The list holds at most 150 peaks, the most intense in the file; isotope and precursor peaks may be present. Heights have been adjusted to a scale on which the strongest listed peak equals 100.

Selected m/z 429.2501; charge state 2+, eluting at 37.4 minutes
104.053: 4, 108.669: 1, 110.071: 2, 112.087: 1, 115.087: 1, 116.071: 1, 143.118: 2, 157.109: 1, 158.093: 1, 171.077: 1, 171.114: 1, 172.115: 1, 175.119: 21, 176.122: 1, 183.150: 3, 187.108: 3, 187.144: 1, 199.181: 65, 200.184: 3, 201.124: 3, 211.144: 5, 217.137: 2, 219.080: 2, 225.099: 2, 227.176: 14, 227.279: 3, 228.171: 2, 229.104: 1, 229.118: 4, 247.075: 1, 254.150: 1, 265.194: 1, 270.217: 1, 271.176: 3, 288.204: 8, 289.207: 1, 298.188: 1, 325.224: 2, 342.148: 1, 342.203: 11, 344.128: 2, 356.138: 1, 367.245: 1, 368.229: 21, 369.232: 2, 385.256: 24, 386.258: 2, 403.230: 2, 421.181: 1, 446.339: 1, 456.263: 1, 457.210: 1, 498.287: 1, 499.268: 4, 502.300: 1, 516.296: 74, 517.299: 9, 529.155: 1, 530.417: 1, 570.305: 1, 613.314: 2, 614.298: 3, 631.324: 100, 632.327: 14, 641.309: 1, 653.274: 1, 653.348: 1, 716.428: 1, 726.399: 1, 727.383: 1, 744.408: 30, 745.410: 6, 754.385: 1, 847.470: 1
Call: LLDMPLR (0.99)
Formula: C38H68N10O10S
Calculated mass: 856.4841 Da
Error: +1.8 ppm
Explained intensity: 91%
Bonds covered: 6 of 6
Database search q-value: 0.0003
Order not shown by the fragments: none
Annotated peaks:
| m/z | ion |
|---|---|
| 104.053 | Imm-M |
| 112.087 | Imm-R-17 |
| 157.109 | y(1)-18 |
| 158.093 | y(1)-17 |
| 175.119 | y(1) |
| 176.122 | y(1) M+1 |
| 183.150 | int PL-28 |
| 199.181 | a(2) |
| 200.184 | a(2) M+1 |
| 201.124 | int LD-28 |
| 211.144 | int PL |
| 219.080 | int DM-28 |
| 227.176 | b(2) |
| 229.118 | int LD |
| 247.075 | int DM |
| 271.176 | y(2)-17 |
| 288.204 | y(2) |
| 289.207 | y(2) M+1 |
| 342.203 | b(3) |
| 344.128 | int DMP |
| 367.245 | y(3)-18 |
| 368.229 | y(3)-17 |
| 369.232 | y(3)-17 M+1 |
| 385.256 | y(3) |
| 386.258 | y(3) M+1 |
| 457.210 | int LDMP |
| 498.287 | y(4)-18 |
| 499.268 | y(4)-17 |
| 516.296 | y(4) |
| 517.299 | y(4) M+1 |
| 613.314 | y(5)-18 |
| 614.298 | y(5)-17 |
| 631.324 | y(5) |
| 632.327 | y(5) M+1 |
| 726.399 | y(6)-18 |
| 727.383 | y(6)-17 |
| 744.408 | y(6) |
| 745.410 | y(6) M+1 |

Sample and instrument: Enzymatic digestion was performed using trypsin. The experiment used HCD for fragmentation.